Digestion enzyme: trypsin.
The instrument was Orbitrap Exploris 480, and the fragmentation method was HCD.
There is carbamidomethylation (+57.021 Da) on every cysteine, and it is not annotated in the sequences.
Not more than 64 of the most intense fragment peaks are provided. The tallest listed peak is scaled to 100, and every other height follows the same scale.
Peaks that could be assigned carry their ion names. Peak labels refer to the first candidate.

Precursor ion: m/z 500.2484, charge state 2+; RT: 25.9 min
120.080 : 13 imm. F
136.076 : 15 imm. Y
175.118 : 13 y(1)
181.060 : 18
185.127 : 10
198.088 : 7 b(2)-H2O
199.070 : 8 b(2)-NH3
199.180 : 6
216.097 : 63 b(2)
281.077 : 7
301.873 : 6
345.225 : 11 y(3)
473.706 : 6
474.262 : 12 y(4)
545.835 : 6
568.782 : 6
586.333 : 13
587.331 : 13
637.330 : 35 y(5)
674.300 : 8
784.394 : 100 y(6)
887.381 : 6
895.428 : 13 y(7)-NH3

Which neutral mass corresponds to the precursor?
998.482 Da. Working: subtract the proton mass 1.00728 from the m/z, then multiply by 2.

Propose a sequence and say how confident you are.
SQFYEAVR
Posterior probability: 0.99
Lower-ranked matches: none close

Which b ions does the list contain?
b2.